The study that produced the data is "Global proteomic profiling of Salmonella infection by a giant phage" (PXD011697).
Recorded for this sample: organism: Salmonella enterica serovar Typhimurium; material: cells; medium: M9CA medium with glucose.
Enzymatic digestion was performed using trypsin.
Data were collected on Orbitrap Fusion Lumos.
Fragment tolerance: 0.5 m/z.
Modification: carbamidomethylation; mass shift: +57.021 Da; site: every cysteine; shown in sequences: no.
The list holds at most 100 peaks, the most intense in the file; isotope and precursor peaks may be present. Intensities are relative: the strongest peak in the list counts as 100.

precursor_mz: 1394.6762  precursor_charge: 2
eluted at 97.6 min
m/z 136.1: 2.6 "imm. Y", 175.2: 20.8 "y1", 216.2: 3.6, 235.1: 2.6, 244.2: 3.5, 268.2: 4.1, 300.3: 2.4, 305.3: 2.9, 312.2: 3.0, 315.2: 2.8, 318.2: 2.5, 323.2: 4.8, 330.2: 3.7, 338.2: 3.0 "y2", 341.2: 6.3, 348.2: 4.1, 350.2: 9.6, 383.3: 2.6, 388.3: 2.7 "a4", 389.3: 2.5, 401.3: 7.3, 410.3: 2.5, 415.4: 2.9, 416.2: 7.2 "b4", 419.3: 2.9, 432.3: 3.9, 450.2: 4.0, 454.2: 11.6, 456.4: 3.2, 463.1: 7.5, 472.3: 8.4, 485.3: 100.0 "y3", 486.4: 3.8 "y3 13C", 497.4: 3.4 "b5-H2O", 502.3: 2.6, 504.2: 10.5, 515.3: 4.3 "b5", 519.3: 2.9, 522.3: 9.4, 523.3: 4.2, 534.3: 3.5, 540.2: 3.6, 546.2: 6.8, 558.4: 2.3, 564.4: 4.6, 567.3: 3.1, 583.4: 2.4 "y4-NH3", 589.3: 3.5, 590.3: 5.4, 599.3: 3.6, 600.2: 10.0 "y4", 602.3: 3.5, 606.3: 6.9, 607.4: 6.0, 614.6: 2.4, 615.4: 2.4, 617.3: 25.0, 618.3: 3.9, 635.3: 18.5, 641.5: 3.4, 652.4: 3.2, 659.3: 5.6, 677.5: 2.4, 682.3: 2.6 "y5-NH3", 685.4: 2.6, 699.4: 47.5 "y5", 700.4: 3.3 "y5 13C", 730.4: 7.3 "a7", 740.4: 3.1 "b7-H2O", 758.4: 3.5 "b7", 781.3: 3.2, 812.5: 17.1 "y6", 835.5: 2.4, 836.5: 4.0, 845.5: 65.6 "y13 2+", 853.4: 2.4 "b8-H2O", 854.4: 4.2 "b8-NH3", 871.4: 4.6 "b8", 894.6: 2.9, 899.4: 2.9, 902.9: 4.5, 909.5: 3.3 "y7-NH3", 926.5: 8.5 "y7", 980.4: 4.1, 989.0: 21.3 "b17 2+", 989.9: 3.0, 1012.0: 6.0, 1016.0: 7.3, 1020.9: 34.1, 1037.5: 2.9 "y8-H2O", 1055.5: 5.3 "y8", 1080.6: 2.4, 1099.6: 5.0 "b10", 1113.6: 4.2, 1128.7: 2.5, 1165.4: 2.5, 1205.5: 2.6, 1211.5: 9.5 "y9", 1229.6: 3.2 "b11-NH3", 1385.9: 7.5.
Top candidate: VTSQVNELLDFSEDRENLVDFYR - 0.99
Bond coverage: 14 of 22 | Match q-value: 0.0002